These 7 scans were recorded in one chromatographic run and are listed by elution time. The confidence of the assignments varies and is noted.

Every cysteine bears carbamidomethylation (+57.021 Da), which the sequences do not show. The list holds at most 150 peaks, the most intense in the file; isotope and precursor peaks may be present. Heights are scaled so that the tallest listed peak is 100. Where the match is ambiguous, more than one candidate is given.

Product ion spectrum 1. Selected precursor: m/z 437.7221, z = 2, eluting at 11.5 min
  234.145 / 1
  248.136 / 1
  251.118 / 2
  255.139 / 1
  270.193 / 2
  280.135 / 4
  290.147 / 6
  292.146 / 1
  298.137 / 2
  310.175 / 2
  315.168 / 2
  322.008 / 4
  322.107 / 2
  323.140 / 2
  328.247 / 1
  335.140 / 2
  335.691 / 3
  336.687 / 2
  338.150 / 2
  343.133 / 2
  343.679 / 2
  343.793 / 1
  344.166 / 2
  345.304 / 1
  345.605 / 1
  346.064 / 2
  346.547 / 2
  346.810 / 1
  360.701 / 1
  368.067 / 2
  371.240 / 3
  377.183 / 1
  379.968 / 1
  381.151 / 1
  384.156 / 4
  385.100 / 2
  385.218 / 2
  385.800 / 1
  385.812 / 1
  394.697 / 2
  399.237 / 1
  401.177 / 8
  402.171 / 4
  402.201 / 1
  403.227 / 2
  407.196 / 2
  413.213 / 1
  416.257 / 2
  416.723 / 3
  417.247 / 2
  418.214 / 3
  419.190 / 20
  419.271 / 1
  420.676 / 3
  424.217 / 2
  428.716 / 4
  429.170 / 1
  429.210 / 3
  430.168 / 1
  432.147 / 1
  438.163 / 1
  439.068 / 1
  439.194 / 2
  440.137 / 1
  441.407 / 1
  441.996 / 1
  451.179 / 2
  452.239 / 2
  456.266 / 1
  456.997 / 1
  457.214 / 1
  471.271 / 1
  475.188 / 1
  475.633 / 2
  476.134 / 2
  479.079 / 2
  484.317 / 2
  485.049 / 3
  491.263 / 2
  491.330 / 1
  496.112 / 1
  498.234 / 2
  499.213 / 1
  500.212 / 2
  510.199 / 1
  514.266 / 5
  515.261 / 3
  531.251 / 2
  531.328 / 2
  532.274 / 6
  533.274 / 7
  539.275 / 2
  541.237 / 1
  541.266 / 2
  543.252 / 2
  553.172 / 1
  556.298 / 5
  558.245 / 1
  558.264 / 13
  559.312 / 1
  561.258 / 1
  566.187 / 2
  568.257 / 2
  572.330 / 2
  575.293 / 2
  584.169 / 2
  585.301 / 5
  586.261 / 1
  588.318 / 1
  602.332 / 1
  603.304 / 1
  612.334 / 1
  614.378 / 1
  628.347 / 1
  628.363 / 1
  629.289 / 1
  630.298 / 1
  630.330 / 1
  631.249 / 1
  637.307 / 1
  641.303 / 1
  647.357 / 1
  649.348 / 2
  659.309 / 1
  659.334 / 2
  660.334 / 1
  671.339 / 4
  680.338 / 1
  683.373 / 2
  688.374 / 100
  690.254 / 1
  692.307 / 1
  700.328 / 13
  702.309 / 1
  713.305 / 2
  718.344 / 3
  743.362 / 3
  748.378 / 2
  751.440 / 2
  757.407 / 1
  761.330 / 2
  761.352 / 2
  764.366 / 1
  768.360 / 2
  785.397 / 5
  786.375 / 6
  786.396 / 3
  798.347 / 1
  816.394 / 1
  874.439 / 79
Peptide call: RLDAEDR - 60%
Peaks accounted for: 290.147 y2; 419.190 y3; 718.344 y6; 270.193 b2; 385.218 b3; 585.301 b5; 700.328 b6; 401.177 y3-H2O; 428.716 p-H2O++; 429.210 p-NH3++; 874.439 p

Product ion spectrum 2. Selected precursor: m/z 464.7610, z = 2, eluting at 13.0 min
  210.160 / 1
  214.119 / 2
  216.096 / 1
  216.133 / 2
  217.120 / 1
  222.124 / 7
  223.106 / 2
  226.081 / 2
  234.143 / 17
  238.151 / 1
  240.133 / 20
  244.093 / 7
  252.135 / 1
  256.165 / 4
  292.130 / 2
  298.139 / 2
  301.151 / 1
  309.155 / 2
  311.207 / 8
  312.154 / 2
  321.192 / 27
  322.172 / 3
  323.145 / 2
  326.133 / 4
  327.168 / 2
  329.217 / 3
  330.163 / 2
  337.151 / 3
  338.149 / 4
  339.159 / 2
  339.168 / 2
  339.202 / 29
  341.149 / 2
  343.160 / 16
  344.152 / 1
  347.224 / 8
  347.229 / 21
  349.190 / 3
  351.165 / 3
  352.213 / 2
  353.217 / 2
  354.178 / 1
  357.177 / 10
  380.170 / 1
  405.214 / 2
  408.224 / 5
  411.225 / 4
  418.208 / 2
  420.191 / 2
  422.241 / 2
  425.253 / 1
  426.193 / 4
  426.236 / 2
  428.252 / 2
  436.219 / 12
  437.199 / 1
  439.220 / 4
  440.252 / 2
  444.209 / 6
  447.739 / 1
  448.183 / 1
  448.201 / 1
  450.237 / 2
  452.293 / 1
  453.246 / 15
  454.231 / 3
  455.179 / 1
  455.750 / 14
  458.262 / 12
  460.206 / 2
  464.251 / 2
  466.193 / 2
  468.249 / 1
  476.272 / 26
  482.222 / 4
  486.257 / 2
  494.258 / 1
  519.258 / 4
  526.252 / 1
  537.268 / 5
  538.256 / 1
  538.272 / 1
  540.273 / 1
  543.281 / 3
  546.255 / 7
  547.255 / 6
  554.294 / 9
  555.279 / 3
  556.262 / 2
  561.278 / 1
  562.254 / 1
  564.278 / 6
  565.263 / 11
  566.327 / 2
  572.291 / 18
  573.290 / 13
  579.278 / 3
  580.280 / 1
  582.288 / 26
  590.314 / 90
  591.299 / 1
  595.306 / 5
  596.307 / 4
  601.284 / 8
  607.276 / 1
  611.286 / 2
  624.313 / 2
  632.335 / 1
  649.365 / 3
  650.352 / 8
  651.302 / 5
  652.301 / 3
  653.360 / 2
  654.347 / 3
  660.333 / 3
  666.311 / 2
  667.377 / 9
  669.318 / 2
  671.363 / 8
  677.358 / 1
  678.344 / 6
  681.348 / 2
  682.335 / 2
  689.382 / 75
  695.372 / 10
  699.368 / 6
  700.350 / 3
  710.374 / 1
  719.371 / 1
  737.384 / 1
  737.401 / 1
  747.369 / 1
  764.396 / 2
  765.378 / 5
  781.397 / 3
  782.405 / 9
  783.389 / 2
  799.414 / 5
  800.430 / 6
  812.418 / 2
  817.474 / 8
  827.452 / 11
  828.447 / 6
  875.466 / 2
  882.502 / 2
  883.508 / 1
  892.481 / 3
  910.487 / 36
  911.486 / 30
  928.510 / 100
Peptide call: no peptide assigned

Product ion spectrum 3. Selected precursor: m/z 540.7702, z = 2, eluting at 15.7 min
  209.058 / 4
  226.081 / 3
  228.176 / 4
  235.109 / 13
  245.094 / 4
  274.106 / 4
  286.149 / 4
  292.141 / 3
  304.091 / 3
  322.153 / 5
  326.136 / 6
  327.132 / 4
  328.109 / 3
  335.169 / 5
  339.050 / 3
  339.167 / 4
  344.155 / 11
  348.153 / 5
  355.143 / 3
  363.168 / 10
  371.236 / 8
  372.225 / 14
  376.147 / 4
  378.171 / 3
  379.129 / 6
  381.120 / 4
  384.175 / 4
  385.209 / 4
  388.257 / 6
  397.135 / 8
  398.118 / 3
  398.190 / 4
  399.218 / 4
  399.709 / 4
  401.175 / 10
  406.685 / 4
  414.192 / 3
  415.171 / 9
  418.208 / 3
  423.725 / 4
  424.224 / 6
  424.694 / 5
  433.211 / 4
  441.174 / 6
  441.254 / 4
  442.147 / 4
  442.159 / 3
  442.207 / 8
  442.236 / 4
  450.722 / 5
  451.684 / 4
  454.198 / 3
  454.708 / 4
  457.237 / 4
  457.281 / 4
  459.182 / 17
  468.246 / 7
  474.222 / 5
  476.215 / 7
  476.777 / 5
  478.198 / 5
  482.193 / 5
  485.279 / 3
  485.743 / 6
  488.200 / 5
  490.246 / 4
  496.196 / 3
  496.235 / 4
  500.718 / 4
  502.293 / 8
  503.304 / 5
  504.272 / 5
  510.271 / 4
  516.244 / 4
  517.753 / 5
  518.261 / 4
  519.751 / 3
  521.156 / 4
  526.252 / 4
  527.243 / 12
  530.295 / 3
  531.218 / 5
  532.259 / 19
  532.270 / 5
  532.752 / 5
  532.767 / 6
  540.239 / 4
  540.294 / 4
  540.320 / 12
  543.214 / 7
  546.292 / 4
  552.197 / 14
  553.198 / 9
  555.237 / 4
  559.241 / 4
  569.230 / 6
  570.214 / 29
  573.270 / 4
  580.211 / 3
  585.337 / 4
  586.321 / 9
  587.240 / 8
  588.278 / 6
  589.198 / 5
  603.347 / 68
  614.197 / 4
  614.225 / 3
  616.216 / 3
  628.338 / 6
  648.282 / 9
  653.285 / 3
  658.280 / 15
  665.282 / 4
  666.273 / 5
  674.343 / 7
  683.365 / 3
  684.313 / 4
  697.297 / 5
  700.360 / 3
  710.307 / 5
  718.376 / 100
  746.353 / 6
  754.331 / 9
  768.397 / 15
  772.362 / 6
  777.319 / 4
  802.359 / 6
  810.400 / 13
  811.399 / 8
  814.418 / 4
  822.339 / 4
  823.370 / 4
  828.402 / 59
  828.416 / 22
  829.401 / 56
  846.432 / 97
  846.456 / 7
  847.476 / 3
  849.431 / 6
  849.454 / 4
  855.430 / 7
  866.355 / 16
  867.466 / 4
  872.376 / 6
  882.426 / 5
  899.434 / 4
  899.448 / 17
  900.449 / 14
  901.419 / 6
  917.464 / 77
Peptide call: unidentified

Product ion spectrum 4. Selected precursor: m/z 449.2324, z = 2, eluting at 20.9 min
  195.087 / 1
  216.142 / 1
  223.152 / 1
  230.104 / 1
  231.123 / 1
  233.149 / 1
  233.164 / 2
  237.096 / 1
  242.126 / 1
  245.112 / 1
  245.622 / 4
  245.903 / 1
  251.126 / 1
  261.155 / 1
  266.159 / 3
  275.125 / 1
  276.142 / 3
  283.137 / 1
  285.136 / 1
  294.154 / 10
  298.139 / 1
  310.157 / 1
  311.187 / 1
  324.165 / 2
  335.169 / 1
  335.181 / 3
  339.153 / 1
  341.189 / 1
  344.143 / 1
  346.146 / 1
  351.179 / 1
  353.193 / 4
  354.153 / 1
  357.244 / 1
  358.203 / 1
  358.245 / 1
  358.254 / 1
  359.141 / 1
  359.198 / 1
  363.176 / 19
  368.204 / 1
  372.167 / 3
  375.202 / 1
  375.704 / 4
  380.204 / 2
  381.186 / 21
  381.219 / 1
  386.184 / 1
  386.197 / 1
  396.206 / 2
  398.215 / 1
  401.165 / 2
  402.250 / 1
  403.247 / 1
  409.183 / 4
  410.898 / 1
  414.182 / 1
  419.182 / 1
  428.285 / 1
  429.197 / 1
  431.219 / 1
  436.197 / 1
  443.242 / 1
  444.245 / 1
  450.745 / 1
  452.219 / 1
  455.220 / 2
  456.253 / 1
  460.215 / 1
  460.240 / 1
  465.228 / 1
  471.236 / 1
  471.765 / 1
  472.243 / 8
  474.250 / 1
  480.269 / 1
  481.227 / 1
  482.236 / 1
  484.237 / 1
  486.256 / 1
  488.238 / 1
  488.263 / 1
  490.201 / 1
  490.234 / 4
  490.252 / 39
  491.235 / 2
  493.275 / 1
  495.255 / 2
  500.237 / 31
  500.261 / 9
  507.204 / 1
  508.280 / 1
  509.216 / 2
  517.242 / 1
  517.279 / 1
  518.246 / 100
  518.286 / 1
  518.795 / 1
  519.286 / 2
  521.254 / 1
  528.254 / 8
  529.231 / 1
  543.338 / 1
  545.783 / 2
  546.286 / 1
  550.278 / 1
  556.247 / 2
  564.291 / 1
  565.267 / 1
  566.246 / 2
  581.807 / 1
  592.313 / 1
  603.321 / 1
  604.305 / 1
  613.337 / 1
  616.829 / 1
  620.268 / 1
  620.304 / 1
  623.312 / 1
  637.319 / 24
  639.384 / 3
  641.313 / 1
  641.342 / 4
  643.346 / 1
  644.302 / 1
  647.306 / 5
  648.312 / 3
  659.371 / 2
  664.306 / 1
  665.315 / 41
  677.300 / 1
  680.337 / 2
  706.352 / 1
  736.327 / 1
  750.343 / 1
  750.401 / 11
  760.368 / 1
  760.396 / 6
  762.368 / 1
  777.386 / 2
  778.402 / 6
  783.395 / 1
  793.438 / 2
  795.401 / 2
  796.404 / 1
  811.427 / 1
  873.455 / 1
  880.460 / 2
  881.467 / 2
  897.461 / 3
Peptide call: no reliable match

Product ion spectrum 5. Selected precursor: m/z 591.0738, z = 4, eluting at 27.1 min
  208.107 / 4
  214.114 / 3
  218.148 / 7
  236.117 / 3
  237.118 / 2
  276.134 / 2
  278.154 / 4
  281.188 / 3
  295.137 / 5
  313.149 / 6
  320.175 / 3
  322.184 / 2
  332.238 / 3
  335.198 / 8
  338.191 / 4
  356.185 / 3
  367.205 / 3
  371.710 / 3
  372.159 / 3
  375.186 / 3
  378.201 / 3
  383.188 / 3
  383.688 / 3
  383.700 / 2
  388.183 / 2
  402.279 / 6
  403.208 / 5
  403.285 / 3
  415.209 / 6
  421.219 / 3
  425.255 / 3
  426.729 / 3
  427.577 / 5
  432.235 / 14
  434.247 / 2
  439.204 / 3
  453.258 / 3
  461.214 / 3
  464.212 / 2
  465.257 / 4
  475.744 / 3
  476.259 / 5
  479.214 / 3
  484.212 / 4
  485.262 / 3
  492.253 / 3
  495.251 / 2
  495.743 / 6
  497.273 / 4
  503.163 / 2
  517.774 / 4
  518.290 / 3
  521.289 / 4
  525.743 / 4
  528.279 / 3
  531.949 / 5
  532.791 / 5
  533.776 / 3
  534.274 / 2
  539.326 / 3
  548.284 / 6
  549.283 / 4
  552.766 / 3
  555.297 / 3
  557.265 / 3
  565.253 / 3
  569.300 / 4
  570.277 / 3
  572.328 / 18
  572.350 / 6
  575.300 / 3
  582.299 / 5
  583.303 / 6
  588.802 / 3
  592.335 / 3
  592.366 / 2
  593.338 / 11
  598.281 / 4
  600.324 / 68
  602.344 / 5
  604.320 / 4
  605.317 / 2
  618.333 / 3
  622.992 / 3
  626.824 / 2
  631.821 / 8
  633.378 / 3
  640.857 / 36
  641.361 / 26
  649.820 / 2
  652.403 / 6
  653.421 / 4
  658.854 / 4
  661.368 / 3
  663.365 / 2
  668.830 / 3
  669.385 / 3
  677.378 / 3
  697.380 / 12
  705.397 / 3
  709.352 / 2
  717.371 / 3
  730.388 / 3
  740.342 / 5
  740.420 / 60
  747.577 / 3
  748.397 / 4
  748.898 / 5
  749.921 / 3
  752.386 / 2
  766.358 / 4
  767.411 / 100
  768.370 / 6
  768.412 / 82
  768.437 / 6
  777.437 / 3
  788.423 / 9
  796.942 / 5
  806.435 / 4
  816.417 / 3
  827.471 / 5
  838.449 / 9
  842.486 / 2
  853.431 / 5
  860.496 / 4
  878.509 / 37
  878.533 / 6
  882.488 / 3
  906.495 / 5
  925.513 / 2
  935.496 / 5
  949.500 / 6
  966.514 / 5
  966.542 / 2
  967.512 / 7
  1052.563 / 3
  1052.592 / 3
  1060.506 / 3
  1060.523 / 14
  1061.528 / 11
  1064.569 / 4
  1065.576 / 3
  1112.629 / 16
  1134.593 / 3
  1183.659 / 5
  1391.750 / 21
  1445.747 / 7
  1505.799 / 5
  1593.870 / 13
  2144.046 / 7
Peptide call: no peptide assigned
Part of the spectrum fits: FQRPAPAPSQPAPHPEHLAIAK, charge 4, m/z 590.82; its peaks: 218.148 y2; 276.134 b2; 432.235 b3; 600.324 b5; 697.380 b6; 768.412 b7; 878.509 y8; 1183.659 y11

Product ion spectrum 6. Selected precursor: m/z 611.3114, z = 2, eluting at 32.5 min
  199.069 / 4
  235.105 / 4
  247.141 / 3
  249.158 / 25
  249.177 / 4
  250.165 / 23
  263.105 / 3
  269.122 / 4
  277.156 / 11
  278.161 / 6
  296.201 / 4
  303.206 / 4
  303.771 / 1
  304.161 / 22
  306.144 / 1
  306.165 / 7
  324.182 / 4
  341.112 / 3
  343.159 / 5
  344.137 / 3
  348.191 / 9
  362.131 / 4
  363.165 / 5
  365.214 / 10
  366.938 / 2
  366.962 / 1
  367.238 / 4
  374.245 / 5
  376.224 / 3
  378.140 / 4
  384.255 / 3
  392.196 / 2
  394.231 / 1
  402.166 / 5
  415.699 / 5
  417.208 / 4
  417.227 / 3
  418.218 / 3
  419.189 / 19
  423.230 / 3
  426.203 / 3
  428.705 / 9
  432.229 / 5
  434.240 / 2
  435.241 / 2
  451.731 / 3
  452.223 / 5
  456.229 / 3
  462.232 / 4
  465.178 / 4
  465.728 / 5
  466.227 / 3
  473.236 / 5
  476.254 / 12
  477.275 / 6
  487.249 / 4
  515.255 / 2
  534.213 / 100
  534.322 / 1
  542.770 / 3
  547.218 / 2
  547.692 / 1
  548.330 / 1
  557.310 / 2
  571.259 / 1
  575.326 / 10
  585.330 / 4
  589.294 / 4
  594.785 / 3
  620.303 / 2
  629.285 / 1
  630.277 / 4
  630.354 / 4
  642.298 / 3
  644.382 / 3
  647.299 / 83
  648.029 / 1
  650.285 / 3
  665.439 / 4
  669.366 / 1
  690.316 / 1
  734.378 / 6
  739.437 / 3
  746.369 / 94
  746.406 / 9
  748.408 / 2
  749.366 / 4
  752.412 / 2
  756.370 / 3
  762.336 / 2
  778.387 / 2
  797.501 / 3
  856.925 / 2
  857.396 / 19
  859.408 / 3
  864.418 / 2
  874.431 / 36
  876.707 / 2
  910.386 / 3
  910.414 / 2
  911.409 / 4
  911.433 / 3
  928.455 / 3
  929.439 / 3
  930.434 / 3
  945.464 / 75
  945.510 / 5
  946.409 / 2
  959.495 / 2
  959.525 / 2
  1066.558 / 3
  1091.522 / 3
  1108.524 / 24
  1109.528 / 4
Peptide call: none found

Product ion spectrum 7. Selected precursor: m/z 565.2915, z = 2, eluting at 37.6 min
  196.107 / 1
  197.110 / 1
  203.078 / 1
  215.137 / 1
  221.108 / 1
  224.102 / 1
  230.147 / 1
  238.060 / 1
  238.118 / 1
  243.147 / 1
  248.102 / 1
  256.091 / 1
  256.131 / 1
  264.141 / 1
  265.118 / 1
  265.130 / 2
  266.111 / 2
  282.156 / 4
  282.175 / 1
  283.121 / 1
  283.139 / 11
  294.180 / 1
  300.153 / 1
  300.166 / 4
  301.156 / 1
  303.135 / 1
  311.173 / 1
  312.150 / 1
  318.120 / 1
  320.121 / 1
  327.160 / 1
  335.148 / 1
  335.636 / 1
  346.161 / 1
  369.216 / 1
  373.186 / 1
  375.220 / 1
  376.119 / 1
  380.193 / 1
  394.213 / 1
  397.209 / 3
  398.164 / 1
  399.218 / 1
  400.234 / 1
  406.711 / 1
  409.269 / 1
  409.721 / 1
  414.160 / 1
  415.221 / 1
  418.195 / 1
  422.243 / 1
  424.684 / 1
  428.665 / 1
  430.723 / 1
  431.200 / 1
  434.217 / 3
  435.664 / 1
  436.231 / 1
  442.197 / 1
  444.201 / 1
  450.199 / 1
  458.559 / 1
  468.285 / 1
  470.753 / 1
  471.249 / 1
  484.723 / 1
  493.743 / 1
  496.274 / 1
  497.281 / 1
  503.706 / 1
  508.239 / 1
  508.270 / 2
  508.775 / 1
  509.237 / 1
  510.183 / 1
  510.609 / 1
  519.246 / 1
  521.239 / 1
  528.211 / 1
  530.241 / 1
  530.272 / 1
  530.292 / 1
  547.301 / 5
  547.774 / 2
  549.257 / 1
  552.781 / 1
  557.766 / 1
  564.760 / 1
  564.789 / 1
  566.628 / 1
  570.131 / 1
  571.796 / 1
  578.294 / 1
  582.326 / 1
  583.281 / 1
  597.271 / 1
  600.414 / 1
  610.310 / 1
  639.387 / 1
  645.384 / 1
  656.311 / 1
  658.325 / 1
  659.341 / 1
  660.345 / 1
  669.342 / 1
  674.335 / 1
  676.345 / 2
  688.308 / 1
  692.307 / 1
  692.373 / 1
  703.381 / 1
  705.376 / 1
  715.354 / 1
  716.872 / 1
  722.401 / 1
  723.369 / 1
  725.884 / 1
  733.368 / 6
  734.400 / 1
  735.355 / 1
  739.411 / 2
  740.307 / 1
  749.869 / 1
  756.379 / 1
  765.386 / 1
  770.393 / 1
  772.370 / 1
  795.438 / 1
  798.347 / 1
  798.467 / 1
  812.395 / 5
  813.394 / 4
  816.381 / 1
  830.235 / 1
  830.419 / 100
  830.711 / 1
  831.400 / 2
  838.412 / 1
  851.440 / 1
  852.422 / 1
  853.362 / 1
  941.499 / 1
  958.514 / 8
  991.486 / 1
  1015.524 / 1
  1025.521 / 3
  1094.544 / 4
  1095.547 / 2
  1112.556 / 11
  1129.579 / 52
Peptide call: none found

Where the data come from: The sample is from Caulobacter vibrioides NA1000. The study examines how Caulobacter vibrioides delivers copper to its aa3-type and cbb3-type cytochrome c oxidases, including the roles of the FixI ATPase, the PccA chaperone, CtaG and the outer membrane receptor TccA. Label-free proteomics compared whole-cell proteomes of wild type and Cu-trafficking or oxidase mutants, and of cells grown aerobically or microaerobically in PYE medium. Recorded for this sample: strain: NA1000; material: whole cells. The enzyme used for digestion was trypsin. The measurements were made on timsTOF Pro.